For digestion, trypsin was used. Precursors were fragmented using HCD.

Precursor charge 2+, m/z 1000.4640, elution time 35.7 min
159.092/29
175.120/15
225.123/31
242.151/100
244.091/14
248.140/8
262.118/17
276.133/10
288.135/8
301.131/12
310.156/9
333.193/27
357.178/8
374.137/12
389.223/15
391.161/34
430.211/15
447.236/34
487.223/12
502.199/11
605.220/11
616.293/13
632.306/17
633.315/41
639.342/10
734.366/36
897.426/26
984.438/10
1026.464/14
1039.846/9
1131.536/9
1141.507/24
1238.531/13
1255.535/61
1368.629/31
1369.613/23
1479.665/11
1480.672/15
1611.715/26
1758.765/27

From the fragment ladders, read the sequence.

At charge 2+, a precursor m/z of 1000.4640 gives a neutral mass of 1998.913 Da.

y series read C-terminus first; origin at water plus a proton (19.018):
y2 333.193: +314.175 = possibly K + W (order not shown)
y3 447.236: +114.043 = N
y4 633.315: +186.079 = W
y5 734.366: +101.051 = T
y6 897.426: +163.060 = Y
y7 1026.464: +129.038 = E
y8 1141.507: +115.043 = D
y9 1255.535: +114.028 = N
y10 1368.629: +113.094 = L/I
y12 1611.715: +243.086 = possibly D + Q, or E + N, or G + W (order not shown)
y13 1758.765: +147.050 = F
From: last y ion; to: whole peptide (MH+); difference: 241.16 = possibly L/I + Q (order not shown)

b ions in order from the N-terminus, measured from a proton (1.007):
b2 242.151: +241.144 = possibly L/I + Q (order not shown)
b3 389.223: +147.072 = F
b5 632.306: +243.083 = possibly D + Q, or E + N, or G + W (order not shown)

That gives <gap 241.144>F<gap 243.083>LNDEYTWN<gap 314.175>; these steps do not settle the rest. Any L could be I.

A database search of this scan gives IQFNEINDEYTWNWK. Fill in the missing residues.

241.144 Da is IQ, whose residues add up to 241.143.
243.083 Da is NE, whose residues add up to 243.086.
314.175 Da is WK, whose residues add up to 314.174.
Whole peptide: calculated 1998.911 Da, measured 1998.913.

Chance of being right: 0.99
Annotation: y2 (333.193); y3 (447.236); y4 (633.315); y5 (734.366); y6 (897.426); y7 (1026.464); y8 (1141.507); y9 (1255.535); y10 (1368.629); y12 (1611.715); y13 (1758.765); b2 (242.151); b3 (389.223); b5 (632.306); y3-NH3 (430.211); y4-NH3 (616.293); y9-NH3 (1238.531); y11-H2O (1479.665); b2-NH3 (225.123); int QF-CO (248.140); int FN (262.118); int QF (276.133); int TW (288.135); int WN (301.131); int NEI (357.178); int FNE (391.161); immonium W (159.092); y11-H2O 13C (1480.672)